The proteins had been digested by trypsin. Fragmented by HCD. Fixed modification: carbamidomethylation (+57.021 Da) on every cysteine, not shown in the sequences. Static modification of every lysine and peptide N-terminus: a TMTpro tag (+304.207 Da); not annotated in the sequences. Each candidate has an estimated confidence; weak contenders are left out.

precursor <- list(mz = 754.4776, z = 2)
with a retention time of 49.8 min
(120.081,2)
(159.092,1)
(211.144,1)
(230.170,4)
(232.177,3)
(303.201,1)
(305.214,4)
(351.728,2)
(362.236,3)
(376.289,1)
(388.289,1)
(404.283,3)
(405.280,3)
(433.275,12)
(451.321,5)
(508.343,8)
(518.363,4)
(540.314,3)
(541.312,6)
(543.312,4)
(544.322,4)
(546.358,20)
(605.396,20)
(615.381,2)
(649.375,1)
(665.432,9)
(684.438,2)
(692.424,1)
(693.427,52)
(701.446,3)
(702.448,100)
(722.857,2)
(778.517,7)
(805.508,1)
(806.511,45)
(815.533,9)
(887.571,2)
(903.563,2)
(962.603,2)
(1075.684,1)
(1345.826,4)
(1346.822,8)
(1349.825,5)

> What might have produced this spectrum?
{"GALFLPPGK": "almost certain, 99%"}

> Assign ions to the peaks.
451.321 -> y1 | 508.343 -> y2 | 605.396 -> y3 | 702.448 -> y4 | 351.728 -> y4++ | 815.533 -> y5 | 962.603 -> y6 | 1075.684 -> y7 | 362.236 -> b1 | 433.275 -> b2 | 546.358 -> b3 | 693.427 -> b4 | 806.511 -> b5 | 903.563 -> b6 | 684.438 -> y4-H2O | 405.280 -> a2 | 518.363 -> a3 | 665.432 -> a4 | 778.517 -> a5 | 211.144 -> internal LP | 120.081 -> imm(F) | 305.214 -> intact tag

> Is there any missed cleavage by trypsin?
No missed cleavages.

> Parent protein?
Acyl-coenzyme A amino acid N-acyltransferase 1 (Acnat1, A2AKK5), residues 149 to 157; number of other genes with the same peptide: 1.

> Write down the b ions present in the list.
b1, b2, b3, b4, b5 and b6.